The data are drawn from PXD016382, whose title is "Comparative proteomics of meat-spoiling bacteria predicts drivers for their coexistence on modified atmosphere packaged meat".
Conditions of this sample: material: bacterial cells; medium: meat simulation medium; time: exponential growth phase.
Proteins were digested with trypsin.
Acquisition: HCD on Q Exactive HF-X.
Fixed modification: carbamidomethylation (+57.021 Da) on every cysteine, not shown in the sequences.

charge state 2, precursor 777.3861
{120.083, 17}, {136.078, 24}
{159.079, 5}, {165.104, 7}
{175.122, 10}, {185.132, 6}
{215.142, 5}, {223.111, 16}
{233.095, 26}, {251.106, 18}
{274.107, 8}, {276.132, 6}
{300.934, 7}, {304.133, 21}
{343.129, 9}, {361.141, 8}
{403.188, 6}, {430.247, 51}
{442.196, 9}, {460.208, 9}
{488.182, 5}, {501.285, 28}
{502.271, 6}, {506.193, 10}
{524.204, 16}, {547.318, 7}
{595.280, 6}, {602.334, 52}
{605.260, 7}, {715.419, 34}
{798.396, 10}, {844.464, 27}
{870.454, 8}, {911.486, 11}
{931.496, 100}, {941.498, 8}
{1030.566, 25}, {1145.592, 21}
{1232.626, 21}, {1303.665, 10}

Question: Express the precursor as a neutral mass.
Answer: Neutral mass: 1552.758 Da; formula: (m/z − 1.00728) × 2.

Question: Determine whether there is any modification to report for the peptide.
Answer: None.

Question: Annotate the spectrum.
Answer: y1 +R 175.12; y4 +PSA 430.25; y5 +A 501.29; y6 +T 602.33; y7 +I 715.42; y8 +E 844.46; y9 +S 931.50; y10 +V 1030.57; y11 +D 1145.59; y12 +S 1232.63; y13 +A 1303.67; b2 +YS 251.11; b5 +ASD 524.20; b2-H2O 233.10; b3-H2O 304.13; b5-H2O 506.19; b6-H2O 605.26; a2 223.11; internal SA 159.08; internal IT 215.14; internal ASD 274.11; internal SASD 361.14; imm Y 136.08

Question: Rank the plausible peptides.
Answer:
1) YSASDVSEITAPSAR 99%

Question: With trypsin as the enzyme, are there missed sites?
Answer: None.

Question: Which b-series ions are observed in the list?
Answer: b2 and b5.

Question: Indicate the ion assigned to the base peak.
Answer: The ion at m/z 931.496 is y9, corresponding to the last 9 residues (SEITAPSAR), charge 1+.